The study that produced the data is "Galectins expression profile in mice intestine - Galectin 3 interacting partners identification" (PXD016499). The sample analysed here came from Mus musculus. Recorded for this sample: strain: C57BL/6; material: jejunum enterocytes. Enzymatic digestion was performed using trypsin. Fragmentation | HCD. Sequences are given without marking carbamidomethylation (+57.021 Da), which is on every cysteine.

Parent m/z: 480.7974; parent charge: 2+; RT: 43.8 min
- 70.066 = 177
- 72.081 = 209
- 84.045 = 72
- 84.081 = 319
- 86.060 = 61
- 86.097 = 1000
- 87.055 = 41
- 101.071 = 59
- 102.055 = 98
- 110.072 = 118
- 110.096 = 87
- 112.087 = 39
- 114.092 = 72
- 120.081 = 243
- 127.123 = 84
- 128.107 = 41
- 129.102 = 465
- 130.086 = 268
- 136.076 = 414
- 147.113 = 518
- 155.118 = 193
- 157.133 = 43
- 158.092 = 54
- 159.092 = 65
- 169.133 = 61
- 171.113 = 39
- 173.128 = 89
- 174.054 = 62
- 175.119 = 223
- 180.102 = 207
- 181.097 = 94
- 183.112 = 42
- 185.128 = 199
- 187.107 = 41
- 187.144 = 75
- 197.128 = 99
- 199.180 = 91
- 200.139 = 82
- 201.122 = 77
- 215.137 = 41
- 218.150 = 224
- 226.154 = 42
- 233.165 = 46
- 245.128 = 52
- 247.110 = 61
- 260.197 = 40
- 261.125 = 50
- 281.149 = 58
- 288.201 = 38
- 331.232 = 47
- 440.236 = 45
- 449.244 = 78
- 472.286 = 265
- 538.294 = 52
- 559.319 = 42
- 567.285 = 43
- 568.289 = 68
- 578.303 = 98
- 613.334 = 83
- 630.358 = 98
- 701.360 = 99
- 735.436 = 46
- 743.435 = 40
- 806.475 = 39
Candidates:
- [Delta:H(2)C(2)]-KAYGLALAK: 0.90
Share of listed intensity explained: 58% | Source protein: Transketolase (Tkt, P40142) | Measured neutral mass: 959.580 Da | Order not shown by the fragments: Y3-L5
Marked peaks:
84.081  imm(K-NH3)
86.097  imm(L/I)
127.123  a1
129.102  y1-H2O
130.086  y1-NH3
136.076  imm(Y)
147.113  y1
155.118  b1
157.133  internal LA-CO
171.113  internal GL
185.128  internal LA
200.139  y2-H2O
201.122  y2-NH3
218.150  y2
226.154  b2
331.232  y3
472.286  p-NH3++
559.319  b5
613.334  b6-NH3
630.358  b6
735.436  y7
743.435  b7
806.475  y8